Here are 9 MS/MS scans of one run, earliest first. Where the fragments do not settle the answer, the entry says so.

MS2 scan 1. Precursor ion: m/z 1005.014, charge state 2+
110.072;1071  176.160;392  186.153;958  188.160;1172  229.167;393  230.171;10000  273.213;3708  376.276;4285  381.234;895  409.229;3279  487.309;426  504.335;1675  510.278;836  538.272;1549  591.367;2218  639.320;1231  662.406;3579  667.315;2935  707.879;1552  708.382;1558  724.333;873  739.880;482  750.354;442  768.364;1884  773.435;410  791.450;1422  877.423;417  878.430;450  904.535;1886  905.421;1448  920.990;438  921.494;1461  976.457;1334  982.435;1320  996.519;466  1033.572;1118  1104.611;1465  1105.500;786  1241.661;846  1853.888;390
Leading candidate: no reliable match

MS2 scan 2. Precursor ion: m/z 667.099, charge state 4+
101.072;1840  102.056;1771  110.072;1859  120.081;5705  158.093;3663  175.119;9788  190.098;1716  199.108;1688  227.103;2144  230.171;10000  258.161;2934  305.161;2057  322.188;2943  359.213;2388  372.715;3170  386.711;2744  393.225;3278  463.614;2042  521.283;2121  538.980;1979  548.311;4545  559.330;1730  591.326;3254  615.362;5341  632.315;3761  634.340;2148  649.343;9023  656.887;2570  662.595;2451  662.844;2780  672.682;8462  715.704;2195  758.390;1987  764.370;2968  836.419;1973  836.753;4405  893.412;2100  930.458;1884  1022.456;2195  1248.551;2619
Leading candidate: [+229.1629]-ERQESLK[+229.1629]SPEEEDQQAFR as its M+1 isotope, probability 99%
Share of listed intensity explained: 77%; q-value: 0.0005; Protein: Nestin (Nes, Q6P5H2)
Fragment matches: 101.07 -> Q immonium, 102.06 -> E immonium, 120.08 -> F immonium, 158.09 -> y1-NH3, 175.12 -> y1, 199.11 -> internal PE-CO, 227.10 -> internal PE, 230.17 -> cleaved tag, 258.16 -> b2++, 305.16 -> y2-NH3, 322.19 -> y2, 359.21 -> b1, 386.71 -> b4++, 393.23 -> y3, 521.28 -> y4, 548.31 -> b10+++, 591.33 -> b11+++, 632.32 -> y5-NH3, 634.34 -> b12+++, 649.34 -> y5, 656.89 -> b7-NH3++, 662.60 -> precursor-NH3++++, 662.84 -> precursor-NH3++++ iso1, 672.68 -> b13+++, 764.37 -> y6, 893.41 -> y7, 1022.46 -> y8, 1248.55 -> y10

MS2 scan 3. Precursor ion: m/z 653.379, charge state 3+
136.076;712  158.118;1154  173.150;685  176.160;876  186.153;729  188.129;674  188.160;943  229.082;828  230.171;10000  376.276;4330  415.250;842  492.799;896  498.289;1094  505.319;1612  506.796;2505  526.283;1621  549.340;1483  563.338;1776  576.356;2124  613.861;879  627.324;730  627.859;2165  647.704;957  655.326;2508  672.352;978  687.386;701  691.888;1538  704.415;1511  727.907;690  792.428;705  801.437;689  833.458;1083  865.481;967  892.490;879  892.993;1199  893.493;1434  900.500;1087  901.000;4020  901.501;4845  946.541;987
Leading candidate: [+229.1629]-D[-18.0106]AQEK[+229.1629]LEQAEK[+229.1629], probability 85%
Share of listed intensity explained: 56%; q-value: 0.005; Protein: Tropomyosin beta chain (Tpm2, P58774)
Fragment matches: 230.17 -> cleaved tag, 376.28 -> y1, 498.29 -> a3, 505.32 -> y2, 506.80 -> b5++, 526.28 -> b3, 563.34 -> b6++, 576.36 -> y3, 627.86 -> b7++, 647.70 -> precursor-NH3+++, 655.33 -> b4, 687.39 -> y4-NH3, 691.89 -> b8++, 704.42 -> y4, 833.46 -> y5, 946.54 -> y6

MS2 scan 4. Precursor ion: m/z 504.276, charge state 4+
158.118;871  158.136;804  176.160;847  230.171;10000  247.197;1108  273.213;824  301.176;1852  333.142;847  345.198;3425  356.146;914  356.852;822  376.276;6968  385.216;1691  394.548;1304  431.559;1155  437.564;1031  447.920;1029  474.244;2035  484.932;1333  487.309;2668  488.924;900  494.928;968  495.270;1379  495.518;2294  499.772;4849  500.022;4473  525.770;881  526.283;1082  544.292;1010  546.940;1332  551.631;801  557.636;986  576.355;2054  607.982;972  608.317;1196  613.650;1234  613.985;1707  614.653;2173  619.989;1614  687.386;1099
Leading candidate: unknown

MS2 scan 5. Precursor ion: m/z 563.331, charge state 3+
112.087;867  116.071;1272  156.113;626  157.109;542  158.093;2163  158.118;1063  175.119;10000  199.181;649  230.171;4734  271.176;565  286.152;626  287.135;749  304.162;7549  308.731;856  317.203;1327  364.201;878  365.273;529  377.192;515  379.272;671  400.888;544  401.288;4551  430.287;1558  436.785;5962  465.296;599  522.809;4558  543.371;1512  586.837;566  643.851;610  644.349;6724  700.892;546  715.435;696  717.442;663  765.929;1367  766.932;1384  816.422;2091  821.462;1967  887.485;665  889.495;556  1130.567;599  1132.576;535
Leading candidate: [+229.1629]-GK[+229.1629]LDGN[+0.9840]QDLIR, probability 90%; alternatively [+229.1629]-GK[+229.1629]LDGNQ[+0.9840]DLIR, probability 10%
The site of the modification is ambiguous.
Share of listed intensity explained: 61%; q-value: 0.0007; Protein: Isocitrate dehydrogenase [NADP], mitochondrial (Idh2, P54071)
Fragment matches, assuming the first: 112.09 -> R-NH3 immonium, 157.11 -> y1-H2O, 158.09 -> y1-NH3, 175.12 -> y1, 230.17 -> cleaved tag, 271.18 -> y2-NH3, 379.27 -> b3++, 401.29 -> y3, 436.79 -> b4++, 465.30 -> b5++, 522.81 -> b6++, 586.84 -> b7++, 644.35 -> b8++, 700.89 -> b9++, 816.42 -> y7

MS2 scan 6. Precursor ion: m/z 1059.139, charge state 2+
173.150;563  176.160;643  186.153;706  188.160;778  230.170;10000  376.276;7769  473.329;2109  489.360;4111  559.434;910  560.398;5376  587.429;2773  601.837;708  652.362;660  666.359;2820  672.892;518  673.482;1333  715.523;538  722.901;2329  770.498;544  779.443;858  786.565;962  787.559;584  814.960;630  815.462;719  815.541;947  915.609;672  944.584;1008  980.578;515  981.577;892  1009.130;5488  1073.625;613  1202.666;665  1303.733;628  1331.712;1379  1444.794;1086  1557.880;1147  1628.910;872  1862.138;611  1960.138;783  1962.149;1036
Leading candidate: [+229.1629]-K[+229.1629]K[+100.0160]EEEELIALK[+229.1629], probability 85%
Share of listed intensity explained: 74%; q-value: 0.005
Fragment matches: 230.17 -> cleaved tag, 376.28 -> y1, 489.36 -> y2, 559.43 -> a1, 560.40 -> y3, 587.43 -> b1, 601.84 -> b5++, 666.36 -> b6++, 673.48 -> y4, 722.90 -> b7++, 779.44 -> b8++, 786.57 -> y5, 814.96 -> b9++, 815.46 -> b9++ iso1, 815.54 -> b2, 915.61 -> y6, 944.58 -> b3, 1073.63 -> b4, 1202.67 -> b5, 1331.71 -> b6, 1444.79 -> b7, 1557.88 -> b8, 1628.91 -> b9

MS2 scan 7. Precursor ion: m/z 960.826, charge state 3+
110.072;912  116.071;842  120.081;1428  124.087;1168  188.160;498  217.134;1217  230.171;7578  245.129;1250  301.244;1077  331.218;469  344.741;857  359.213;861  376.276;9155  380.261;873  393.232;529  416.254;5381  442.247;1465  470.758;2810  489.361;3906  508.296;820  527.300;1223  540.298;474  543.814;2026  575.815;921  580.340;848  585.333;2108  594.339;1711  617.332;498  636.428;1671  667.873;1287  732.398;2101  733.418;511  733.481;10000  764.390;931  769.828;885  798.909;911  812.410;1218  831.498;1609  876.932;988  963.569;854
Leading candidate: [+229.1629]-EK[+229.1629]DTM[+15.9949]ATFEC[+57.0215]ETSE[+14.0157]PFIK[+229.1629], probability 80%; alternatively [+229.1629]-EK[+229.1629]DTM[+15.9949]ATFEC[+57.0215]E[+14.0157]TSEPFIK[+229.1629], probability 5%
The site of the modification is ambiguous.
Protein: Titin (Ttn, A2ASS6)
Fragment matches, assuming the first: 120.08 -> F immonium, 217.13 -> internal PF-CO, 230.17 -> cleaved tag, 245.13 -> internal PF, 331.22 -> a1, 359.21 -> b1, 376.28 -> y1, 416.25 -> b3++, 489.36 -> y2, 540.30 -> b5++, 575.82 -> b6++, 617.33 -> b7-H2O++, 636.43 -> y3, 733.48 -> y4, 764.39 -> b9++, 831.50 -> b3, 963.57 -> y6

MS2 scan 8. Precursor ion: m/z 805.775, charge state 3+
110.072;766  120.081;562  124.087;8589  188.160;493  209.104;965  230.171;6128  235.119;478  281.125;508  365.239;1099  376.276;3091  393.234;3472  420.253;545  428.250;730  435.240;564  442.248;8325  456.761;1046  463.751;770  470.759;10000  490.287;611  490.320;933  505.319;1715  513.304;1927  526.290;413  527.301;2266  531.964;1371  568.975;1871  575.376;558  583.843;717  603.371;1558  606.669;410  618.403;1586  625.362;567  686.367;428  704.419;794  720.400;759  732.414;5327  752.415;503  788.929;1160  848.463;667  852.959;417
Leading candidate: unidentified

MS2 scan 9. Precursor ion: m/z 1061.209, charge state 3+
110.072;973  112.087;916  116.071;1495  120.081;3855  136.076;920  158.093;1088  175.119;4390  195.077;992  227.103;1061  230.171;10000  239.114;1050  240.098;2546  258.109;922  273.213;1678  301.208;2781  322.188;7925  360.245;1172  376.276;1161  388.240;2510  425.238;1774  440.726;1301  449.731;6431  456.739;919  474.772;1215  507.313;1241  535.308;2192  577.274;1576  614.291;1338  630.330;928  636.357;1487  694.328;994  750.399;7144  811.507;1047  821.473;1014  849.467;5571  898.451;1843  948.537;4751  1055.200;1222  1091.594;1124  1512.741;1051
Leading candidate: [+229.1629]-ASFTNVIETQFTVSGLTE[+14.0157]DQRYEFR, probability 30%
Fragment matches: 112.09 -> R-NH3 immonium, 120.08 -> F immonium, 136.08 -> Y immonium, 158.09 -> y1-NH3, 175.12 -> y1, 230.17 -> cleaved tag, 273.21 -> a1, 301.21 -> b1, 322.19 -> y2, 360.25 -> a2, 388.24 -> b2, 440.73 -> y6-H2O++, 449.73 -> y6++, 507.31 -> a3, 535.31 -> b3, 577.27 -> internal QRYE, 614.29 -> y4, 636.36 -> b4, 750.40 -> b5, 821.47 -> a6, 849.47 -> b6, 898.45 -> y6, 1055.20 -> precursor-H2O+++, 1091.59 -> b8

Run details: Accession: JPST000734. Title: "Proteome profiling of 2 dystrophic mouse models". The sample was taken from Mus musculus. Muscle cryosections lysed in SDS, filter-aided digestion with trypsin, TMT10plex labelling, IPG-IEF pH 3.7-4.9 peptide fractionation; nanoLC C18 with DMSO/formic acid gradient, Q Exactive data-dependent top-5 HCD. Conditions of this sample: strain: C57BL/6 background; material: tibialis anterior muscle; health: mixed: healthy and Duchenne muscular dystrophy models; multiplexed genotypes: wild type, mdx, mdx52 (3 mice each); fraction: IEF fraction 43. Digest: trypsin. Setup: Q Exactive, HCD.